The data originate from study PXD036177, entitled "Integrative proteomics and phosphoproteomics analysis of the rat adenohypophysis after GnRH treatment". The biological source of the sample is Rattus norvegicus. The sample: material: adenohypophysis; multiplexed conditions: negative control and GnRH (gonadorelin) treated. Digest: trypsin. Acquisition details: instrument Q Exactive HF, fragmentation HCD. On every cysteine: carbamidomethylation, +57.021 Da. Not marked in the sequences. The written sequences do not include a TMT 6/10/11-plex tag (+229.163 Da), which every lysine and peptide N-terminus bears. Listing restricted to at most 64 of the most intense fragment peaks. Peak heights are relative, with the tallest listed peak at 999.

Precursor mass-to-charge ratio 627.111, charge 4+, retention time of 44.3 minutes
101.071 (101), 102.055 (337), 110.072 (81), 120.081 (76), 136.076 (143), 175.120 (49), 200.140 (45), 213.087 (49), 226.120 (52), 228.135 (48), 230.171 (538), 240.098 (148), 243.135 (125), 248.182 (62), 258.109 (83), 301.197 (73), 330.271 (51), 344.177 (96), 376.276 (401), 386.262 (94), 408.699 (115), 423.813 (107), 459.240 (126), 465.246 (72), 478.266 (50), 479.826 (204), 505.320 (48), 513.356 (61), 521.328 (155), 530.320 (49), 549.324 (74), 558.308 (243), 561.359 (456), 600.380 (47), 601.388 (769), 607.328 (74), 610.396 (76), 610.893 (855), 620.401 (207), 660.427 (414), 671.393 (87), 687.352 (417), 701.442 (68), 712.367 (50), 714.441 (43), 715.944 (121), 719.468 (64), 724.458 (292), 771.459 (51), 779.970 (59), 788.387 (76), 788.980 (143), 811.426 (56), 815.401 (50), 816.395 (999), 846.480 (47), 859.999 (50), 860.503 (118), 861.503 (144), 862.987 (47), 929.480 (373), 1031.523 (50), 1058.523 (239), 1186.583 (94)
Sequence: DNVEELEQVVYKPQK
Match confidence: high, 99%
Elemental formula: C104[13C]12H188N23[15N]3O34; Intensity explained: 79%; Neutral mass: 2504.415 Da; Order not fixed by the main ion series: D1-N2, P13-Q14
Ion assignments: 816.395 (b5), 610.893 (y6^2), 601.388 (y3), 230.171 (whole tag), 561.359 (y5^2), 687.352 (b4), 660.427 (y7^2), 376.276 (y1), 929.480 (b6), 102.055 (immonium E), 724.458 (y8^2), 558.308 (b3), 1058.523 (b7), 620.401 (internal VYK), 479.826 (y4^2), 521.328 (internal YK), 240.098 (internal EQ-H2O), 788.980 (y9^2), 136.076 (immonium Y), 459.240 (b2), 243.135 (internal EL), 715.944 (y8-NH3^2), 101.071 (immonium Q), 1186.583 (b8), 258.109 (internal EQ), 301.197 (y3^2), 719.468 (internal VVYK), 779.970 (y9-H2O^2), 226.120 (internal PQ), 228.135 (internal QV), 200.140 (internal QV-CO)